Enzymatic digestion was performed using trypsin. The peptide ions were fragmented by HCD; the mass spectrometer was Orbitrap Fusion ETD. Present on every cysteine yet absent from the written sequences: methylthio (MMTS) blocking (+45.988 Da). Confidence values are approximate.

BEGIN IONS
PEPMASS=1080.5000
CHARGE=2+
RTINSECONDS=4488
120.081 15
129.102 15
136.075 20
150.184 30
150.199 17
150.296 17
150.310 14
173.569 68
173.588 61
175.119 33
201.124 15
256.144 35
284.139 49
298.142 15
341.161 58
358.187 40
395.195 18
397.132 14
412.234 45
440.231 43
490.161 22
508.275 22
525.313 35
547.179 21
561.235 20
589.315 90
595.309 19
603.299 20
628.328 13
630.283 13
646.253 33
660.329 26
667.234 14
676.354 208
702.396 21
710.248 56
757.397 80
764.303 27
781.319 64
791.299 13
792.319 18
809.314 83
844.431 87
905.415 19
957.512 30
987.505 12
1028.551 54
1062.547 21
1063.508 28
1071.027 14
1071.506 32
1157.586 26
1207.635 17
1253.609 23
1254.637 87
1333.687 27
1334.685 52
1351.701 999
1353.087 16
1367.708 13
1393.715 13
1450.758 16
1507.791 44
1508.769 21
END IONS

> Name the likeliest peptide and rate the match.
1. YGCPWGVPPEAISPGNVQSR (confidence 99%)

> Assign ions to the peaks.
136.075 immonium Y | 175.119 y1 | 201.124 internal-IS | 256.144 internal-PW-CO | 284.139 internal-PW | 298.142 internal-PEA | 341.161 internal-PWG | 395.195 internal-PPEA | 440.231 internal-PWGV | 490.161 internal-GCPW | 508.275 internal-PPEAI | 595.309 internal-PPEAIS | 676.354 y13²⁺ | 710.248 b6 | 757.397 y7 | 781.319 a7 | 791.299 b7-H2O | 809.314 b7 | 844.431 y8 | 957.512 y9 | 1028.551 y10 | 1071.506 p-H2O²⁺ | 1157.586 y11 | 1254.637 y12 | 1333.687 y13-H2O | 1334.685 y13-NH3 | 1351.701 y13 | 1450.758 y14 | 1507.791 y15

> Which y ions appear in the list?
y1, y7, y8, y9, y10, y11, y12, y13, y14 and y15.

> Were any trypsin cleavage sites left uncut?
No, none.

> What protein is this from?
Alpha-mannosidase 2 (Man2a1, P27046), residues 379 to 398.

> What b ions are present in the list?
b6 and b7.